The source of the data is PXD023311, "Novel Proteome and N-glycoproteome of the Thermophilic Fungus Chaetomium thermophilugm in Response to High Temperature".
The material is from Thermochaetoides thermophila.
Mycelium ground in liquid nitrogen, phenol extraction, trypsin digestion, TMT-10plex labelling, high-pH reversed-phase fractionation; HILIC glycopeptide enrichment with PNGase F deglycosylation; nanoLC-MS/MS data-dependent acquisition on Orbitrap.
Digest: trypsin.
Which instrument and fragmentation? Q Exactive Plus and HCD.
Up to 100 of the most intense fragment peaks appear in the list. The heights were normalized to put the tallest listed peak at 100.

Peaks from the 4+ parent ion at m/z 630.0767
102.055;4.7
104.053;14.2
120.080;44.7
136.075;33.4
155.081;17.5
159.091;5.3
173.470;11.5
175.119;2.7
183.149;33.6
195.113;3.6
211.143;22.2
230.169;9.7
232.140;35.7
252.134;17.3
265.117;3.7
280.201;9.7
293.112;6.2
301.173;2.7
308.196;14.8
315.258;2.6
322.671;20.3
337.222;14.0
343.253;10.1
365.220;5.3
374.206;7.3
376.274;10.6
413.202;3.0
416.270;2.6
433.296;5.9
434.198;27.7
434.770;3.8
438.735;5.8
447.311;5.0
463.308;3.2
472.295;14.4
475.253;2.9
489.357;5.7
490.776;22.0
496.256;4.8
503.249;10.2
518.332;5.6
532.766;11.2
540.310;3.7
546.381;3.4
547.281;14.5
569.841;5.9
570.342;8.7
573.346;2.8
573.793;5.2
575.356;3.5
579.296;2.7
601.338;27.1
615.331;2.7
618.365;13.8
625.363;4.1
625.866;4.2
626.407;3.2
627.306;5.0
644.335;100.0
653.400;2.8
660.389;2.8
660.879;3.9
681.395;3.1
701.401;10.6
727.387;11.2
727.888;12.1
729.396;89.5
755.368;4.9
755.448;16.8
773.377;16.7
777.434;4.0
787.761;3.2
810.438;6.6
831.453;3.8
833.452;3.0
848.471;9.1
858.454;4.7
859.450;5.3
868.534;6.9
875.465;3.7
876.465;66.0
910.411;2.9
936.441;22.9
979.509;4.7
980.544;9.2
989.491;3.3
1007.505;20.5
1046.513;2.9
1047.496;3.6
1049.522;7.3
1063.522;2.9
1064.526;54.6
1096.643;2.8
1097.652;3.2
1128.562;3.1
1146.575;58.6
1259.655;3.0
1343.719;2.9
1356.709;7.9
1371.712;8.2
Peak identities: 175.119 (y1 +R), 232.140 (y2 +G), 434.198 (y4 +SD), 547.281 (y5 +I), 644.335 (y6 +P), 322.671 (y6++), 773.377 (y7 +E), 936.441 (y8 +Y), 1049.522 (y9 +L), 1146.575 (y10 +P), 573.793 (y10++), 1259.655 (y11 +I), 1356.709 (y12 +P), 727.387 (y13++ +P), 343.253 (b1 +(tmt)-I), 472.295 (b2 +E), 601.338 (b3 +E), 729.396 (b4 +Q), 876.465 (b5 +F), 1007.505 (b6 +M), 1064.526 (b7 +G), 1371.712 (b10 +PPI), 627.306 (y6-NH3), 755.368 (y7-H2O), 1128.562 (y10-H2O), 858.454 (b5-H2O), 989.491 (b6-H2O), 1046.513 (b7-H2O), 1047.496 (b7-NH3), 315.258 (a1), 573.346 (a3), 701.401 (a4), 848.471 (a5), 979.509 (a6), 1343.719 (a10), 155.081 (int(GP)), 183.149 (int(PI-CO)), 195.113 (int(PP)), 211.143 (int(PI)), 252.134 (int(GPP)), 265.117 (int(YE-CO)), 293.112 (int(YE)), 308.196 (int(PPI)), 365.220 (int(GPPI)), 374.206 (int(PLY)), 413.202 (int(PISD)), 503.249 (int(PLYE)), 518.332 (int(PPIPL)), 681.395 (int(PPIPLY)), 102.055 (imm. E), 104.053 (imm. M), 120.080 (imm. F), 136.075 (imm. Y), 230.169 (whole tag), 727.888 (y13++ isotope)
Best match: (tmt)-IEEQFMGPPIPLYEPISDGR [near certain]
Calculated mass: 2516.2824 Da
Matched intensity: 78%
Protein match: Rab GDP dissociation inhibitor (CTHT_0029670, G0S8F2)
Position in protein: 397-416
Species: Chaetomium thermophilum
Measured neutral mass: 2516.278 Da